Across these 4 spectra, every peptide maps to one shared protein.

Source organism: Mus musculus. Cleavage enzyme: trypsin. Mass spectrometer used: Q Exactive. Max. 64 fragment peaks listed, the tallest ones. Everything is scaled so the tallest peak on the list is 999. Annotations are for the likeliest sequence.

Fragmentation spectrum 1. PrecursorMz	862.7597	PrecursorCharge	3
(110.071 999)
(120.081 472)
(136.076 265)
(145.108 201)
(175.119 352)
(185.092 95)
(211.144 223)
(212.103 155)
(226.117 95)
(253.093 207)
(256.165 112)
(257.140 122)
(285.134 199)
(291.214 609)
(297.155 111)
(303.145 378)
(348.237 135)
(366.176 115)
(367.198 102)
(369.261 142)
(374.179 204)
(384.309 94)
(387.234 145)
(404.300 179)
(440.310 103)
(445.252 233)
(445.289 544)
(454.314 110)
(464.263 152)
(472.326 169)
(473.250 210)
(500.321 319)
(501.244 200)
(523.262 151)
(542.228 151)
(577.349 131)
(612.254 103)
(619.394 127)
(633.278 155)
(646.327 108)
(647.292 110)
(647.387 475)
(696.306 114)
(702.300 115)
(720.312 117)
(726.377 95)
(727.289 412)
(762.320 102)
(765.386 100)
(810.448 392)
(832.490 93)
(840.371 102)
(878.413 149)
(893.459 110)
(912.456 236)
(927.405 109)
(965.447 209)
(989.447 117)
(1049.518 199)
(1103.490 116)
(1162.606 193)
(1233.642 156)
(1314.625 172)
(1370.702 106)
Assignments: 110.071 -> immonium H, 120.081 -> immonium F, 145.108 -> cleaved tag, 175.119 -> y1+, 212.103 -> internal-PGG, 374.179 -> b2+, 445.252 -> a3+, 473.250 -> b3+, 523.262 -> y5+, 633.278 -> b4+, 702.300 -> b5-H2O+, 720.312 -> b5+, 765.386 -> y7+, 912.456 -> y8+, 1049.518 -> y9+, 1103.490 -> b10+, 1162.606 -> y10+, 1233.642 -> y11+, 1370.702 -> y12+
Peptide call: (itraq4)-DNVC(cam)SPGGATIHALHFLESGGFR (confident)

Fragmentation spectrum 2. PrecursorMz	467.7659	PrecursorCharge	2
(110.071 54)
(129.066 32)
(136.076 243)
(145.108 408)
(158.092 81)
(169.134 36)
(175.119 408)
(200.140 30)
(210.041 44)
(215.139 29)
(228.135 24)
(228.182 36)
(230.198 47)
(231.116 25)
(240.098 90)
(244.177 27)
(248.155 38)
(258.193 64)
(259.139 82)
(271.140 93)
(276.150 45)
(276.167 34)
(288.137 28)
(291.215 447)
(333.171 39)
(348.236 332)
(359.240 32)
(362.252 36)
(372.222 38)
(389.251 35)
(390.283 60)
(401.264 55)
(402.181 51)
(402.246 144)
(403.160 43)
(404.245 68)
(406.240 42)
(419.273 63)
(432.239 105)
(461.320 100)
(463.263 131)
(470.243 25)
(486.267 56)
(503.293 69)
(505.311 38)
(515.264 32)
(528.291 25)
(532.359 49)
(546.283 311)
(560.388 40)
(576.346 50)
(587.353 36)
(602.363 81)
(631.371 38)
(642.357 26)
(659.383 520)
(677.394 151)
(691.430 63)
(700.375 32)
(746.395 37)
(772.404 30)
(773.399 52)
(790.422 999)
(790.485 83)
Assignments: 145.108 -> cleaved tag, 158.092 -> y1-NH3+, 175.119 -> y1+, 248.155 -> a1+, 259.139 -> y2-NH3+, 271.140 -> internal-GVN, 276.150 -> b1+, 276.167 -> y2+, 333.171 -> b2+, 372.222 -> y3-NH3+, 389.251 -> y3+, 404.245 -> a3+, 432.239 -> b3+, 486.267 -> y4-NH3+, 503.293 -> y4+, 546.283 -> b4+, 602.363 -> y5+, 642.357 -> y6-NH3+, 659.383 -> y6+
Peptide call: (itraq4)-MGVNLTR (confident)

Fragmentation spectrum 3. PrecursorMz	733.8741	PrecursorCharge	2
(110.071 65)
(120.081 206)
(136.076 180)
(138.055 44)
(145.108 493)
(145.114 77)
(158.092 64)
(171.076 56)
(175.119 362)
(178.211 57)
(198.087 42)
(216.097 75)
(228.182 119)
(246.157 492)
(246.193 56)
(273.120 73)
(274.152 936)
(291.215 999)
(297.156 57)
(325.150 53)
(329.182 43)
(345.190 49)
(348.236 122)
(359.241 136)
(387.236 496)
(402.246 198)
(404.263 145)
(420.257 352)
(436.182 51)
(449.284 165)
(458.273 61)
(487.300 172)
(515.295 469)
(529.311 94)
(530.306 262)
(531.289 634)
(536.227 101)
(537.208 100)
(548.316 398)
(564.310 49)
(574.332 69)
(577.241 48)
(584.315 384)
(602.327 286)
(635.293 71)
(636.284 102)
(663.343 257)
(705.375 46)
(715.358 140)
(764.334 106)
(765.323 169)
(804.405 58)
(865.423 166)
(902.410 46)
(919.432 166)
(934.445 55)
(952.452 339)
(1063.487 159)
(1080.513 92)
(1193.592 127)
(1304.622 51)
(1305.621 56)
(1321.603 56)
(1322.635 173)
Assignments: 145.108 -> cleaved tag, 198.087 -> internal-QS-H2O, 216.097 -> internal-QS, 246.157 -> a1+, 274.152 -> b1+, 291.215 -> y1+, 329.182 -> internal-LQS, 359.241 -> a2+, 387.236 -> b2+, 402.246 -> y2-H2O+, 420.257 -> y2+, 487.300 -> a3+, 515.295 -> b3+, 530.306 -> y3-H2O+, 531.289 -> y3-NH3+, 548.316 -> y3+, 574.332 -> a4+, 584.315 -> b4-H2O+, 602.327 -> b4+, 663.343 -> y4+, 715.358 -> b5-H2O+, 804.405 -> b6+, 865.423 -> y6+, 902.410 -> b7-NH3+, 919.432 -> b7+, 934.445 -> y7-H2O+, 952.452 -> y7+, 1063.487 -> y8-NH3+, 1080.513 -> y8+, 1193.592 -> y9+
Peptide call: (itraq4)-ELQSMADQEK(itraq4) (confident)

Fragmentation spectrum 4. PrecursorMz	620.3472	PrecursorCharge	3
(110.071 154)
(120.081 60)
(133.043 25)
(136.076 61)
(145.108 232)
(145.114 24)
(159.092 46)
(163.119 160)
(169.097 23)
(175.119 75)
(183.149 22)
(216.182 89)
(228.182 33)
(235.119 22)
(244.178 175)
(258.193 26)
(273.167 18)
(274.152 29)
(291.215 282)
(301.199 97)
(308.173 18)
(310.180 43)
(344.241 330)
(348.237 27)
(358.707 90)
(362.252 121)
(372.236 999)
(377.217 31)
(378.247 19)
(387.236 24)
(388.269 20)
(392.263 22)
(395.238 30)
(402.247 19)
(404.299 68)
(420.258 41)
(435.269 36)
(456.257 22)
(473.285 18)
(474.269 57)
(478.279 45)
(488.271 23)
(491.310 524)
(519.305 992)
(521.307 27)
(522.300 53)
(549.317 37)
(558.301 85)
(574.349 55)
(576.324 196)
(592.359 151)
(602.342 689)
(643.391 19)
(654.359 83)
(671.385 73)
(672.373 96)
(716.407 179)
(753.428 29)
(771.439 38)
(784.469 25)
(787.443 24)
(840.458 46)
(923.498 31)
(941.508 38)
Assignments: 145.108 -> cleaved tag, 258.193 -> b1+, 291.215 -> y1+, 310.180 -> y5++, 348.237 -> y2+, 358.707 -> y6++, 387.236 -> b2+, 435.269 -> y3+, 456.257 -> b3-H2O+, 474.269 -> b3+, 522.300 -> y4+, 654.359 -> b5-H2O+, 672.373 -> b5+, 716.407 -> y6+, 753.428 -> b6-H2O+, 771.439 -> b6+, 787.443 -> y7+, 840.458 -> b7-H2O+, 941.508 -> b8-H2O+
Peptide call: (itraq4)-LESPTVSTLAPPSSGK(itraq4) (confident)

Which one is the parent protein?
Pyrroline-5-carboxylate reductase 2 (Pycr2, Q922Q4).

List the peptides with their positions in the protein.
MGVNLTR (48-54), DNVCSPGGATIHALHFLESGGFR (229-251), ELQSMADQEK (267-276), LESPTVSTLAPPSSGK (292-307).

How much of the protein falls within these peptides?
A total of 56 of 320 residues (18%).